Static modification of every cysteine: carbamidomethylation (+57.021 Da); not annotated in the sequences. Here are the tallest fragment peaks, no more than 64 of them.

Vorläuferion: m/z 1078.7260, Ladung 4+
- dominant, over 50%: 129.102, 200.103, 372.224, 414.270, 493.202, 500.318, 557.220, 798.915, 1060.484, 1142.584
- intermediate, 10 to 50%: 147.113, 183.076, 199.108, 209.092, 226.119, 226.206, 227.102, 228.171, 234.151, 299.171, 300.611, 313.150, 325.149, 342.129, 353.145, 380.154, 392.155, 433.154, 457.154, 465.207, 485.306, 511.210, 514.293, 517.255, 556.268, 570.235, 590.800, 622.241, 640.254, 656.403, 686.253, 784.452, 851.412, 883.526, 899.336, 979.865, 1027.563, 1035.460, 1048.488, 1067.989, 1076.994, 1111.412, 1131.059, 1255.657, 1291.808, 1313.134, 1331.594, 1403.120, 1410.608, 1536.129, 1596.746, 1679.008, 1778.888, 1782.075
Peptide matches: {"EPGSGTESDTSPDFHNQENEPSQEDPEDLDGSVQGVKPQK picked at isotope +1": 0.40, "EPGSGTESDTSPDFHNQEN(deam)EPSQEDPEDLDGSVQGVKPQK": 0.05, "EPGSGTESDTSPDFHN(deam)QENEPSQEDPEDLDGSVQGVKPQK": 0.05}
Neutral mass: 4310.875 Da (M+1 peak)
Peak assignments (top candidate): 147.11 (y1+ +K) | 372.22 (y3+ +PQ) | 500.32 (y4+ +K) | 656.40 (y6+ +GV) | 883.53 (y8+ +VQ) | 514.29 (y10++ +GS) | 798.92 (y15++) | 227.10 (b2+ +EP) | 129.10 (y1-H2O+) | 209.09 (b2-H2O+) | 353.15 (b4-H2O+) | 511.21 (b6-H2O+) | 640.25 (b7-H2O+) | 199.11 (a2+) | 313.15 (internal PSQ) | 342.13 (internal EDP) | 433.15 (internal TESD) | 457.15 (internal DPED) | 557.22 (internal PSQED)

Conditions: Taxon: Homo sapiens. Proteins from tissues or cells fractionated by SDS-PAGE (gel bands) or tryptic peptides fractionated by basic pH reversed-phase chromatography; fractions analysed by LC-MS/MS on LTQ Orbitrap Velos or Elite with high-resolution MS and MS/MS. Sample details: clinical group: histologically normal; time: adult; material: CD8+ T cells; extract: basic reversed-phase peptide fractionation; method: basic reversed-phase fractionation, LTQ Orbitrap Elite; fraction: 14. Proteins were subjected to digestion with trypsin. The technique used to fragment the peptides was HCD.